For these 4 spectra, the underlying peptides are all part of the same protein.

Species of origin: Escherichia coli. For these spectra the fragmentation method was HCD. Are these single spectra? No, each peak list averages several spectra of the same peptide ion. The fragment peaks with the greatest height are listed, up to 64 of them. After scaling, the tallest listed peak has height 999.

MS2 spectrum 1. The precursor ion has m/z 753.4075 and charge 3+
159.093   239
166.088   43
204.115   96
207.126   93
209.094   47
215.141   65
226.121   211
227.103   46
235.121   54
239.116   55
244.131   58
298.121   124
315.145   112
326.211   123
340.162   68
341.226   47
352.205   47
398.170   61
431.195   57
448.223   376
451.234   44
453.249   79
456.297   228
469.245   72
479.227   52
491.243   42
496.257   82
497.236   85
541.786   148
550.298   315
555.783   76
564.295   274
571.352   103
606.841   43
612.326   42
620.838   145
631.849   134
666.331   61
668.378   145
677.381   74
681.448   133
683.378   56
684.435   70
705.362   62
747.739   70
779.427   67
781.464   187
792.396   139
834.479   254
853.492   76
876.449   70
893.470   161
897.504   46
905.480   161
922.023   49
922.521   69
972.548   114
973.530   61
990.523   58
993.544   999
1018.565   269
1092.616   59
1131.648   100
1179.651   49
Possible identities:
1) WQTHLINPHIILSKEPQGF (99%)
Marked peaks:
- 166.088: y1
- 448.223: y4
- 705.362: y6
- 792.396: y7
- 905.480: y8
- 1018.565: y9
- 1131.648: y10
- 683.378: y12(2+)
- 853.492: y15(2+)
- 922.023: y16(2+)
- 972.548: y17(2+)
- 315.145: b2
- 779.427: b6
- 893.470: b7
- 990.523: b8
- 564.295: b9(2+)
- 620.838: b10(2+)
- 677.381: b11(2+)
- 431.195: y4-NH3
- 298.121: b2-NH3
- 876.449: b7-NH3
- 555.783: b9-NH3(2+)
- 612.326: b10-NH3(2+)
- 668.378: b11-H2O(2+)
- 897.504: b15-NH3(2+)
- 747.739: prec-NH3(3+)
- 207.126: int PH-CO
- 209.094: int EP-H2O
- 226.121: int PQ
- 227.103: int EP
- 235.121: int PH
- 239.116: int TH
- 341.226: int LIN
- 352.205: int THL
- 159.093: Imm-W
- 922.521: y16(2+) 13C

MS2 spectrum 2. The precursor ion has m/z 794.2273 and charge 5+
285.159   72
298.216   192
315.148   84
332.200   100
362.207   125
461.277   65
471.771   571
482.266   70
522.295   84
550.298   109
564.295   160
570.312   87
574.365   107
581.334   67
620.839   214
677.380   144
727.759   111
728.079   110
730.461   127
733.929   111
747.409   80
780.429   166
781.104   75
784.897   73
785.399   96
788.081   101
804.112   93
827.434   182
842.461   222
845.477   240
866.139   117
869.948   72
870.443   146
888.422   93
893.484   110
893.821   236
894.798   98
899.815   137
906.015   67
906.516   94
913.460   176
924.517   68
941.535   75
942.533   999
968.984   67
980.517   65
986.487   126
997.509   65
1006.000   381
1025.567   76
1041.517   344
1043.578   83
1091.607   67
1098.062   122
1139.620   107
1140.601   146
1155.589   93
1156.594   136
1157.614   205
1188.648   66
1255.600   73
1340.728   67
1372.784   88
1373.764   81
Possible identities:
1) WQTHLINPHIILSKEPQGFVADATINTPN[+0.9840]GVLVASGK (99%)
Marked peaks:
- 362.207: y4
- 461.277: y5
- 574.365: y6
- 730.461: y8
- 845.477: y9
- 942.533: y10
- 471.771: y10(2+)
- 1043.578: y11
- 522.295: y11(2+)
- 1157.614: y12
- 1025.567: y30(3+)
- 315.148: b2
- 893.484: b7
- 564.295: b9(2+)
- 620.839: b10(2+)
- 677.380: b11(2+)
- 733.929: b12(2+)
- 906.015: b15(2+)
- 747.409: b19(3+)
- 780.429: b20(3+)
- 804.112: b21(3+)
- 842.461: b22(3+)
- 866.139: b23(3+)
- 899.815: b24(3+)
- 924.517: y10-H2O
- 1139.620: y12-H2O
- 1140.601: y12-NH3
- 570.312: y12-H2O(2+)
- 1340.728: b24-NH3(2+)
- 482.266: int PN[+0.9840]GVL
- 581.334: int PN[+0.9840]GVLV
- 906.516: b15(2+) 13C

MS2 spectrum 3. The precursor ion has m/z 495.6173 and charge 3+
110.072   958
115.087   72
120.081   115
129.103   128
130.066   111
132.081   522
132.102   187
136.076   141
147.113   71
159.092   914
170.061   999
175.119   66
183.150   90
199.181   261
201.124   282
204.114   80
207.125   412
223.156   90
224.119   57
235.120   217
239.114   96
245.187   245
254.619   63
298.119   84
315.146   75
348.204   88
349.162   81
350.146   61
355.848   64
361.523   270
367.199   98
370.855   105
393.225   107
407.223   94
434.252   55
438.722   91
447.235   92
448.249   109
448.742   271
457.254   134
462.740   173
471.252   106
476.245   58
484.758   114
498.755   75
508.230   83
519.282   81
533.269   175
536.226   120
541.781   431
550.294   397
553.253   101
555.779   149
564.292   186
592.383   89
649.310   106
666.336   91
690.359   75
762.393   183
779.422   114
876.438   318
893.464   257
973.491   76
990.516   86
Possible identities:
1) WQTHLINPHIIL (99%)
Marked peaks:
- 132.102: y1
- 245.187: y2
- 592.383: y5
- 315.146: b2
- 553.253: b4
- 666.336: b5
- 779.422: b6
- 893.464: b7
- 447.235: b7(2+)
- 990.516: b8
- 564.292: b9(2+)
- 298.119: b2-NH3
- 536.226: b4-NH3
- 649.310: b5-NH3
- 762.393: b6-NH3
- 876.438: b7-NH3
- 438.722: b7-NH3(2+)
- 973.491: b8-NH3
- 555.779: b9-NH3(2+)
- 348.204: int PHI
- 349.162: int NPH
- 110.072: Imm-H
- 159.092: Imm-W

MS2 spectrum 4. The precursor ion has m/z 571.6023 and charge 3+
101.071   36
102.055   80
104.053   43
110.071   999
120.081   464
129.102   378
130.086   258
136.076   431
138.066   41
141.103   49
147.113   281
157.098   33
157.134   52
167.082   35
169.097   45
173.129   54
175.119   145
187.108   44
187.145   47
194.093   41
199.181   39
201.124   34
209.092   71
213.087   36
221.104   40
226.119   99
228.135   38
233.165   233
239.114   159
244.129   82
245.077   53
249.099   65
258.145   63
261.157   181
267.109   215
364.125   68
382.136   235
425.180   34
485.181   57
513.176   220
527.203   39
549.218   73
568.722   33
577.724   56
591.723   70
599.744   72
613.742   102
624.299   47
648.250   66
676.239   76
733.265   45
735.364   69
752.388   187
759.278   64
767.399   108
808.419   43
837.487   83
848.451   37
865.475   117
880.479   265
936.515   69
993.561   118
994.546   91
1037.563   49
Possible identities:
1) HEDMYTAINELINK and a sodium ion in place of a proton (+21.982 Da), position not fixed by the fragments (99%)
Marked peaks:
- 147.113: y1
- 261.157: y2
- 752.388: y6
- 865.475: y7
- 936.515: y8
- 1037.563: y9
- 267.109: b2
- 382.136: b3
- 513.176: b4
- 676.239: b5
- 613.742: b10(2+)
- 129.102: y1-H2O
- 130.086: y1-NH3
- 244.129: y2-NH3
- 735.364: y6-NH3
- 848.451: y7-NH3
- 249.099: b2-H2O
- 364.125: b3-H2O
- 759.278: b6-H2O
- 239.114: a2
- 485.181: a4
- 648.250: a5
- 228.135: int IN
- 245.077: int ED
- 102.055: Imm-E
- 104.053: Imm-M
- 110.071: Imm-H
- 136.076: Imm-Y

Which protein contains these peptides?
Ribosome-associated inhibitor A (raiA, P0AD49).

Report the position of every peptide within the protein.
WQTHLINPHIIL (30-41), WQTHLINPHIILSKEPQGF (30-48), WQTHLINPHIILSKEPQGFVADATINTPNGVLVASGK (30-66), HEDMYTAINELINK (67-80).

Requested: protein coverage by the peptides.
45%, that is 51 of 113 residues.